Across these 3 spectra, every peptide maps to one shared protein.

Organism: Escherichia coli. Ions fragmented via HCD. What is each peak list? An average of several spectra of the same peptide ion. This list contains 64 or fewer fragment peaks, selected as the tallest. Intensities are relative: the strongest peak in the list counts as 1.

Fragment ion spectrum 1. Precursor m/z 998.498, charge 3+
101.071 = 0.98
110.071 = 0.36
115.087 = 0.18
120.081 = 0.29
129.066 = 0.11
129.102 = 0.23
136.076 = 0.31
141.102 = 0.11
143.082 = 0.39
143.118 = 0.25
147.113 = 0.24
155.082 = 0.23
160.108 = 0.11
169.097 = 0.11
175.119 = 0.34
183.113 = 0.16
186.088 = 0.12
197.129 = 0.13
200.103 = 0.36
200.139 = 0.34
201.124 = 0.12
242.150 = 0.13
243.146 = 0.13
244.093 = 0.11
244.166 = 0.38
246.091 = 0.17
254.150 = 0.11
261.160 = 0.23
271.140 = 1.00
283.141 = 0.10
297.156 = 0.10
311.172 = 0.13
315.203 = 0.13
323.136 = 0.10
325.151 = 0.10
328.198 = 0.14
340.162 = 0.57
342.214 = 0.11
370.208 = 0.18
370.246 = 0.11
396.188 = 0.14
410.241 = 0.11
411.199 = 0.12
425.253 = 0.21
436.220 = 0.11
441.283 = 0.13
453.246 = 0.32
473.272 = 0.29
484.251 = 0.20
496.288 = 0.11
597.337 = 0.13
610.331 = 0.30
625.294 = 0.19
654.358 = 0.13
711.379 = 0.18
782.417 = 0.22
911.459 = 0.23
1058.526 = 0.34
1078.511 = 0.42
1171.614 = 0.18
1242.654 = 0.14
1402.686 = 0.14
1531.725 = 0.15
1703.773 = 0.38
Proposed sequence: AAQVGGIGIAPGANIGDEC[Carbamidomethyl]ALFEATHGTAPK
Chance of being right: 99%
Peak assignments: 271.140 b3 | 101.071 Q immonium | 340.162 internal PGAN | 1078.511 y21++ | 143.082 b2 | 244.166 y2 | 1703.773 y16 | 110.071 H immonium | 200.103 internal AQ | 1058.526 y10 | 453.246 internal PGANI | 610.331 y6 | 473.272 y5 | 120.081 F immonium | 147.113 y1 | 155.082 internal PG | 911.459 y9 | 129.102 y1-H2O | 261.160 internal LF | 782.417 y8 | 484.251 b6 | 370.208 b4 | 711.379 y7 | 1171.614 y11 | 115.087 a2 | 1531.725 y14 | 1402.686 y13 | 1242.654 y12 | 315.203 y3 | 654.358 b8 | 597.337 b7 | 242.150 internal GIA | 243.146 a3 | 186.088 internal AN | 129.066 internal GA | 169.097 internal AP | 342.214 a4 | 141.102 internal AP-CO | 297.156 y6-NH3++

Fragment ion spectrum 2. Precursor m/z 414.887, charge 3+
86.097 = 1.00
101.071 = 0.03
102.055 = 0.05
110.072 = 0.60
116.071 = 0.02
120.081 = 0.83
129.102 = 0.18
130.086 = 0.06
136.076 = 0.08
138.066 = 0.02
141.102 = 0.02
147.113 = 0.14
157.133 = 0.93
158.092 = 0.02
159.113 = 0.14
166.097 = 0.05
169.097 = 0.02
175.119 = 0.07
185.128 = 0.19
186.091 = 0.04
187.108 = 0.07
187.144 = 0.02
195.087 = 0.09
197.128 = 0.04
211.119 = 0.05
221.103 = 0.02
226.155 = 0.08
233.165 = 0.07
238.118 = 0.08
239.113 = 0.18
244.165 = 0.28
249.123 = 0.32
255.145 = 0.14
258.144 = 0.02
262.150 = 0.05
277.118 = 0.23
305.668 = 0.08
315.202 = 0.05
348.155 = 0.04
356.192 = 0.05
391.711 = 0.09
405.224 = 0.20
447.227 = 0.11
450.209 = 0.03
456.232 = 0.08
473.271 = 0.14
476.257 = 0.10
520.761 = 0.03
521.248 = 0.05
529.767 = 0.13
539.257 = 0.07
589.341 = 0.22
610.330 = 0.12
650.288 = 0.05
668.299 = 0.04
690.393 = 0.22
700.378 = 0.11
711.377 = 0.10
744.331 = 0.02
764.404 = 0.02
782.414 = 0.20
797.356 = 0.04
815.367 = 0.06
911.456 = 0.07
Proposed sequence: ALFEATHGTAPK
Chance of being right: 99%
Peak assignments: 86.097 L/I immonium | 157.133 a2 | 120.081 F immonium | 110.072 H immonium | 249.123 internal FE-CO | 244.165 y2 | 277.118 internal FE | 782.414 y8 | 185.128 b2 | 129.102 y1-H2O | 239.113 internal TH | 473.271 y5 | 147.113 y1 | 529.767 y10++ | 610.330 y6 | 447.227 y9-H2O++ | 711.377 y7 | 391.711 y8++ | 195.087 internal HG | 226.155 y2-H2O | 456.232 y9++ | 305.668 y6++ | 911.456 y9 | 130.086 y1-NH3 | 521.248 y10-NH3++ | 315.202 y3 | 356.192 y7++ | 102.055 E immonium | 211.119 internal TH-CO | 348.155 internal FEA | 520.761 y10-H2O++ | 221.103 internal TH-H2O | 169.097 internal AP | 764.404 y8-H2O | 141.102 internal AP-CO

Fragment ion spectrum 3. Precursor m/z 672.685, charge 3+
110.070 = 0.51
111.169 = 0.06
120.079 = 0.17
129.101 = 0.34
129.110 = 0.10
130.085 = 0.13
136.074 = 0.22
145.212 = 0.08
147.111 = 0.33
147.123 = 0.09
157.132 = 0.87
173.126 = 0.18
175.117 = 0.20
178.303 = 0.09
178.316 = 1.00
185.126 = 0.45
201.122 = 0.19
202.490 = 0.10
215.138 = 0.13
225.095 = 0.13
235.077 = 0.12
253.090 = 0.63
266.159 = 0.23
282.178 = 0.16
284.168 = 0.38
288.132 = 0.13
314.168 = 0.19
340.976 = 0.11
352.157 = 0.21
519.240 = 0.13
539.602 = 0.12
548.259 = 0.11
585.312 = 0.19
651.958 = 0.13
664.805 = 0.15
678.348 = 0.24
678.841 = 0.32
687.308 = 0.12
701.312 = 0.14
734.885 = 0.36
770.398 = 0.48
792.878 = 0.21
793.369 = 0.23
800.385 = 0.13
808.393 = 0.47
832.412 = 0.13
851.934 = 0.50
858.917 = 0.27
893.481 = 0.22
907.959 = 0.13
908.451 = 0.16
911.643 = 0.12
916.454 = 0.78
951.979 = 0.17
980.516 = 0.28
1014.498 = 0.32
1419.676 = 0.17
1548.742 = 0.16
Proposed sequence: AIEYAIAN[Deamidated]DRDSVTLVHK
Chance of being right: 99%
Peak assignments: 157.132 a2 | 916.454 y16++ | 110.070 H immonium | 851.934 y15++ | 770.398 y14++ | 808.393 b15-H2O++ | 185.126 b2 | 284.168 y2 | 734.885 y13++ | 129.101 y1-H2O | 147.111 y1 | 678.841 y12++ isotope | 678.348 y12++ | 266.159 y2-H2O | 136.074 Y immonium | 201.122 internal VT | 585.312 y10++ | 314.168 b3 | 173.126 internal VT-CO | 1419.676 b13 | 130.085 y1-NH3 | 215.138 internal TL | 548.259 b5 | 129.110 R immonium

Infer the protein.
Isocitrate dehydrogenase [NADP] (icd, P08200).

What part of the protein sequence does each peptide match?
AIEYAIANDRDSVTLVHK (213-230), AAQVGGIGIAPGANIGDECALFEATHGTAPK (314-344), ALFEATHGTAPK (333-344).

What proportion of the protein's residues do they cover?
Covered: 49 of 416 residues = 12%.